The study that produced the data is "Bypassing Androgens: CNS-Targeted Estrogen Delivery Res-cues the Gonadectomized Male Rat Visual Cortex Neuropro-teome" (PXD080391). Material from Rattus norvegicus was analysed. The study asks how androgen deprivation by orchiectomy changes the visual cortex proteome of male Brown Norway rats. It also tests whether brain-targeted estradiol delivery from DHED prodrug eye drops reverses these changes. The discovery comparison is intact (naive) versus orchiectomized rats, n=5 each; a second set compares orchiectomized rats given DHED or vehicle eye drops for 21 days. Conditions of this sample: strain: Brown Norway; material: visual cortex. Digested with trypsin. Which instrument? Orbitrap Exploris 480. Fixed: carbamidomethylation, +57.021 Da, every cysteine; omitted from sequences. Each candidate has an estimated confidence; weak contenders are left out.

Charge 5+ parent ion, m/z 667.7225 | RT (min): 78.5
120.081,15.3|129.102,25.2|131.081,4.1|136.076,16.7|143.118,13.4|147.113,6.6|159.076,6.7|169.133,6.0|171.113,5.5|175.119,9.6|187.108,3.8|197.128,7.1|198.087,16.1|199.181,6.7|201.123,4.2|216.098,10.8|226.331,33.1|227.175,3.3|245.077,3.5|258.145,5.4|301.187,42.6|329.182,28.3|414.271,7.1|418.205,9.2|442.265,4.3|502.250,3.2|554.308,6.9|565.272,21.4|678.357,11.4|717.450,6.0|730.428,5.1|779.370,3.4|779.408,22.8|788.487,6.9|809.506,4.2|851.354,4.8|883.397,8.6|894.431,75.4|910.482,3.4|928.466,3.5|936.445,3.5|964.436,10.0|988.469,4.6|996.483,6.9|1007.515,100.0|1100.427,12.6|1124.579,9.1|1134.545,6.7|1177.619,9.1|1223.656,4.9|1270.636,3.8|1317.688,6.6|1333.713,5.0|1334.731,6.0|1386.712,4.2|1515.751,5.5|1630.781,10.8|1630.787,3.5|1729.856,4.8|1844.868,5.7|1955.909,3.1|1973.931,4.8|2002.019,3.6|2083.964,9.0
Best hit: ADYDRETLLGVQEDVDEYVKLGHEEQQR
Confidence: secure
Also possible: none in contention
Calculated mass: 3333.5749 Da
Error: +0.4 ppm
Bonds covered: 14 of 27
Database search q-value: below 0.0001
Species: Rattus norvegicus
Measured neutral mass: 3333.576 Da
Fragment annotation: y1 175.119; y7 883.397; y8 996.483; y9 1124.579; y10 1223.656; y11 1386.712; y12 1515.751; y13 1630.781; y14 1729.856; y15 1844.868; y16 1973.931; b7 851.354; b8 964.436; b10 1134.545; y16-H2O 1955.909; y17-H2O 2083.964; a2 159.076; a8 936.445; imm. Y 136.076
Another precursor seems to contribute: ASGIIDTLFQDR/2 at m/z 668.35, with b3 216.098; b4 329.182; y3 418.205; b5 442.265; y4 565.272; y5 678.357; y6 779.408; y7 894.431; y8 1007.515; y10 1177.619